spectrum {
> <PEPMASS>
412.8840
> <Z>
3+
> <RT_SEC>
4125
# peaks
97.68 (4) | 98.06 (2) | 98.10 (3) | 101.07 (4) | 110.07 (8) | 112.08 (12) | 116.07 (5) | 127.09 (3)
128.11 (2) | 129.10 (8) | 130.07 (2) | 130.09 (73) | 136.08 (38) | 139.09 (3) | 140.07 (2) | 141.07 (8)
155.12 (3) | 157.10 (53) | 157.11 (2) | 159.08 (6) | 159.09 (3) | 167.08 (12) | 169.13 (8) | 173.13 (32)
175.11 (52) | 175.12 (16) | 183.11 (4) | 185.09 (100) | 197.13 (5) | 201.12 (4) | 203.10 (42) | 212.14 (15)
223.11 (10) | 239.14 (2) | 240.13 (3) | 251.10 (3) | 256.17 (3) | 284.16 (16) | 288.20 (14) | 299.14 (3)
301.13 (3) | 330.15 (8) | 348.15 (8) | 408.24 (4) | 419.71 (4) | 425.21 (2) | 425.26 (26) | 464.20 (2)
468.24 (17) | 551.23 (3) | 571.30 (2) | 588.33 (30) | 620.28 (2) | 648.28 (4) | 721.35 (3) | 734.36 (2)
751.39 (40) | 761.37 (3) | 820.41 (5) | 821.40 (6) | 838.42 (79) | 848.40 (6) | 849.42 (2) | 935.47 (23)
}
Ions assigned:
175.12: y1 +R
288.20: y2 +I
425.26: y3 +H
588.33: y4 +Y
751.39: y5 +Y
838.42: y6 +S
419.71: y6^2
935.47: y7 +P
468.24: y7^2
203.10: b2 +TT
157.11: y1-H2O
408.24: y3-NH3
571.30: y4-NH3
734.36: y5-NH3
820.41: y6-H2O
821.40: y6-NH3
185.09: b2-H2O
284.16: b3-H2O
175.11: a2
169.13: VP-CO internal
173.13: TV-CO internal
183.11: TV-H2O internal
197.13: VP internal
201.12: TV internal
223.11: SY-CO internal
251.10: SY internal
301.13: YH internal
330.15: PSY-H2O internal
348.15: PSY internal
464.20: YYH internal
551.23: SYYH internal
648.28: PSYYH internal
761.37: PSYYHI internal
110.07: immonium H
136.08: immonium Y
Proposed sequence: TTVPSYYHIR
ID confidence: confident
Elemental formula: C57H85N15O16 | Protein match: Pentacotripeptide-repeat region of PRORP domain-containing protein (LtaPh_2904451, A0A640KL19) | Taxon: Leishmania tarentolae | Order not fixed by the main ion series: none

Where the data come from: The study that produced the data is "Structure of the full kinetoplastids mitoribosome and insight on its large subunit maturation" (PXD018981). The study's record names Leishmania tarentolae and Trypanosoma cruzi cruzi. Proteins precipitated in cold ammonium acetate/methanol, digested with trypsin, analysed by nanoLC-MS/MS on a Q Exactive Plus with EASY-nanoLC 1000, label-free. Digestion was done with trypsin.